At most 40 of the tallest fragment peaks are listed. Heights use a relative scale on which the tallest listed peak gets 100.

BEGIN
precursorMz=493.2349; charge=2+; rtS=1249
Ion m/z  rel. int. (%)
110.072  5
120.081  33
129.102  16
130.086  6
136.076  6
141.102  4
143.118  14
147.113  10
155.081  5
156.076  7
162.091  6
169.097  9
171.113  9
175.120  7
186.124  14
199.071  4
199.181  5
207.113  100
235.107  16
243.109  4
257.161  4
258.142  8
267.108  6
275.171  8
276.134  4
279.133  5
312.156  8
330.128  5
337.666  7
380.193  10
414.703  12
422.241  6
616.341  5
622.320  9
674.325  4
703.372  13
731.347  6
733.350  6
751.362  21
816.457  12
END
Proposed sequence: SFEEAFQK
How sure: 99%
Modifications: none; Calculated monoisotopic mass: 984.4553 Da; Matched intensity: 57%; Cleavages seen: 5 of 7; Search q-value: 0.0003; Species: Homo sapiens
Peaks accounted for: 207.113 -> a2; 120.081 -> imm(F); 751.362 -> y6; 235.107 -> b2; 129.102 -> y1-H2O; 147.113 -> y1; 622.320 -> y5; 258.142 -> y2-NH3; 275.171 -> y2; 733.350 -> y6-H2O; 422.241 -> y3; 130.086 -> y1-NH3; 330.128 -> int. EEA; 276.134 -> int. FQ; 257.161 -> y2-H2O

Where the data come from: The sample under study is from Homo sapiens. Sample conditions: strain: HEK293T; material: cell lysate; extract: anti-FLAG immunoprecipitate, 3×FLAG peptide eluate; time: 48 h after transfection. Digestion was done with trypsin. Instrument: Q Exactive HF; fragmentation: HCD.